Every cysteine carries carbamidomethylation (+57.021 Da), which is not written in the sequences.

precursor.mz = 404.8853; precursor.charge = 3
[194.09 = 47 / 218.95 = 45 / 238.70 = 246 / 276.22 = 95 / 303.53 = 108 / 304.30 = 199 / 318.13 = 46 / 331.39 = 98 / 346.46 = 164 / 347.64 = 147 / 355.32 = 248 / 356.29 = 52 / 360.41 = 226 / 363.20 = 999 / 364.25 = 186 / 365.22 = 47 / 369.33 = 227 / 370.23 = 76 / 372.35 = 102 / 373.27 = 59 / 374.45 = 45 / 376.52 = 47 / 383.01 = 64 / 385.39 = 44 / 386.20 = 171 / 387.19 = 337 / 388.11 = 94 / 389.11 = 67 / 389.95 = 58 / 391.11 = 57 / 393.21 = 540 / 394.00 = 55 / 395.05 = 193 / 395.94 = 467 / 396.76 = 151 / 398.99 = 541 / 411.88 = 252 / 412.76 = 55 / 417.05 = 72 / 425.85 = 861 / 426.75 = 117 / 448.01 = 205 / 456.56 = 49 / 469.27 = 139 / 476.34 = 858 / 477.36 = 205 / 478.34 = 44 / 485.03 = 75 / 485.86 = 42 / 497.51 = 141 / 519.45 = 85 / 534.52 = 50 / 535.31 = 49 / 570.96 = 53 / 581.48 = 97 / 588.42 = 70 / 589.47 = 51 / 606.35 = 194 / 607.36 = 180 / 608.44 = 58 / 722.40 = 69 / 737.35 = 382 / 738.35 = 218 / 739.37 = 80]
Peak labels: 238.70 = y4^2; 276.22 = y2; 304.30 = y5^2; 360.41 = b7-H2O^2; 363.20 = y3; 364.25 = y3 isotope; 369.33 = b7^2; 372.35 = b4; 398.99 = precursor-H2O^3; 425.85 = b8^2; 469.27 = b9^2; 476.34 = y4; 477.36 = y4 isotope; 606.35 = b6; 737.35 = b7; 738.35 = b7 isotope
Peptide matches:
1. KSGVFSMISTR (confidence 0.99)
Mods: none
Elemental formula: C52H89N15O16S
Matched intensity: 51%
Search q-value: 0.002
Precursor neutral mass: 1211.634 Da
Stretches of unproven order: K1-V4, F5-S6, T10-R11

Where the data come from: The sample is from Arabidopsis thaliana. Affinity proteomics to find proteins associated with the calcium-dependent protein kinase CPK28 in Arabidopsis. YFP-tagged CPK28 was immunoprecipitated from complementing transgenic lines and compared with control baits CPK5-YFP, NSL1-YFP and Lti6B-GFP across three independent experimental replicates. Conditions of this sample: extract: anti-GFP immunoprecipitation. Protease: trypsin. These spectra were measured on Orbitrap Fusion. The fragment scans are low resolution (about ±0.5 m/z).